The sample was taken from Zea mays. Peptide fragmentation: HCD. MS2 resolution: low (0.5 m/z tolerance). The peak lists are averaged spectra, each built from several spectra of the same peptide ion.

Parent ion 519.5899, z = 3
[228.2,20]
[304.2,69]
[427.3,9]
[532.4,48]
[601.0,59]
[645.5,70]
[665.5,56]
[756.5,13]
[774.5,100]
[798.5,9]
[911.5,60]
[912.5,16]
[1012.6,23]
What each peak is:
m/z 228.2: b2
m/z 304.2: y2
m/z 427.3: b4-NH3
m/z 532.4: y4
m/z 601.0: y10²⁺
m/z 645.5: y5
m/z 665.5: y11²⁺
m/z 756.5: y6-H2O
m/z 774.5: y6
m/z 911.5: y7
m/z 1012.6: y8
Proposed sequence: NLESTTHELVEER (99%)
Modifications: none
Chemical formula: C64H105N19O26
Calculated mass: 1555.7478 Da
Explained intensity: 96%
Stretches of unproven order: N1-L2, S4-T5, V10-E11, E12-R13